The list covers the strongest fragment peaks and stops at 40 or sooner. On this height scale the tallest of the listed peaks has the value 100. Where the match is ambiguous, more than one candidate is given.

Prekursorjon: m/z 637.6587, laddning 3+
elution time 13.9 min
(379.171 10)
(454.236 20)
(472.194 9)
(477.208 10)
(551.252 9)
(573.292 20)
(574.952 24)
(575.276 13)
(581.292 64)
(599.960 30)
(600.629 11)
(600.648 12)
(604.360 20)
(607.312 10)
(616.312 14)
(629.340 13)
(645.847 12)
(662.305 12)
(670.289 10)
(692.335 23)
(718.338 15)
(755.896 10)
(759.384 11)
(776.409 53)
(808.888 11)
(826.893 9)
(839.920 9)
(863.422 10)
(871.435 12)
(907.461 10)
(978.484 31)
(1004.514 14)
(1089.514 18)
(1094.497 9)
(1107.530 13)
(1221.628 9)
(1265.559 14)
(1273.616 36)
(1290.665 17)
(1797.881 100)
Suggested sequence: IGPDTHAIQAMGDKIESK
Posterior probability: 90%
Elemental formula: C81H135N23O28S
Theoretical neutral mass: 1909.9568 Da
Precursor error: -1.3 ppm
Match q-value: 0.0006
Protein match: Propionyl-CoA carboxylase alpha chain, mitochondrial (Pcca, Q91ZA3)
Protein positions: 160-177
Taxon: Mus musculus
Observed mass: 1909.954 Da
Termini: one end was not made by the enzyme
What each peak is: 454.236 = y8++ | 599.960 = y17+++ | 604.360 = y5 | 645.847 = y12++ | 692.335 = b7 | 755.896 = y14-H2O++ | 759.384 = y7-NH3 | 776.409 = y7 | 907.461 = y8 | 978.484 = y9 | 1004.514 = b10 | 1089.514 = y10-NH3 | 1290.665 = y12 | 1797.881 = y17

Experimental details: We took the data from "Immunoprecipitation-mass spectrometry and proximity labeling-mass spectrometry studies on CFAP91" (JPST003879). The sample was obtained from Mus musculus. Conditions of this sample: method: nanoLC-MS/MS, timsTOF Pro. Protease: trypsin.